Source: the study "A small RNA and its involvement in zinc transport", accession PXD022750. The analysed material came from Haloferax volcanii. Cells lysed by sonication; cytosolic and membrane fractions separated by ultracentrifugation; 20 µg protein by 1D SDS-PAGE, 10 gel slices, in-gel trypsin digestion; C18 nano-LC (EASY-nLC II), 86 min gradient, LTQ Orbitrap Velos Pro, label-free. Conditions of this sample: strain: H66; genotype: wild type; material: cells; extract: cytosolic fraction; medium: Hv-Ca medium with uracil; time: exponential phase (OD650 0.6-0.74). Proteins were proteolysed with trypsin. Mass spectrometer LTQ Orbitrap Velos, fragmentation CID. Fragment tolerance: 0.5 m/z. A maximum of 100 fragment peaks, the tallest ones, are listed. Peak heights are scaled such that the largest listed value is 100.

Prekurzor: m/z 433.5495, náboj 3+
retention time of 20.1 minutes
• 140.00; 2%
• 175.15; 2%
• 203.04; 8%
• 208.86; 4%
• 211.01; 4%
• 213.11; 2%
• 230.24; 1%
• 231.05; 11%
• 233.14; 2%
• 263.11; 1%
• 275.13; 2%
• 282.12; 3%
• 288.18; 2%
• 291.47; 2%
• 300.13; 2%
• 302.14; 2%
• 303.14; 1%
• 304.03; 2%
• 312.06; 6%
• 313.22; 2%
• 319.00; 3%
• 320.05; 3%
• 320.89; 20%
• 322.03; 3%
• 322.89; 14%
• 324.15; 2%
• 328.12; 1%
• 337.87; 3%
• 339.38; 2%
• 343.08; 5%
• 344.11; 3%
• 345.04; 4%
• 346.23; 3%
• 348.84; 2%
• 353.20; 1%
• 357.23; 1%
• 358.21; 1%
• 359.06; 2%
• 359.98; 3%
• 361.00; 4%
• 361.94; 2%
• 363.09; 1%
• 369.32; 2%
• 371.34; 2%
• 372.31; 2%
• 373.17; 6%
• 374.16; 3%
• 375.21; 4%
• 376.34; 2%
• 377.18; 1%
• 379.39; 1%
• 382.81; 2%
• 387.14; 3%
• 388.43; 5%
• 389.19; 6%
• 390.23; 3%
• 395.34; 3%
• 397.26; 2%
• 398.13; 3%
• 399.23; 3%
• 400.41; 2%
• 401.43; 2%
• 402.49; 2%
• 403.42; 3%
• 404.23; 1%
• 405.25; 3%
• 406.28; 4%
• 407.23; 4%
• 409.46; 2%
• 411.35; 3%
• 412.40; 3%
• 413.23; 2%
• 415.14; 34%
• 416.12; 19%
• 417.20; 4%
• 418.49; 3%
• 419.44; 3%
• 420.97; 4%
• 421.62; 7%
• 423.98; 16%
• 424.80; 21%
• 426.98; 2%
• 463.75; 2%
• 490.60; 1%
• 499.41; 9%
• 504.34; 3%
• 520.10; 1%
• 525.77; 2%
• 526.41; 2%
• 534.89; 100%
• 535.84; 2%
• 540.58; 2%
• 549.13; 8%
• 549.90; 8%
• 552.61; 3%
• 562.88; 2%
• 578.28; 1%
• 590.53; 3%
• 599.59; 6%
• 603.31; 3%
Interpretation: TEAADHAVETVR
Est. probability: 99%
Intensity explained: 29%
Neutral mass: 1297.627 Da
Peak annotations:
ion	m/z
y1+	175.15
a2+	203.04
b2+	231.05
b4+	373.17
y3+	375.21
y9++	499.41
y10++	534.89
y5+	603.31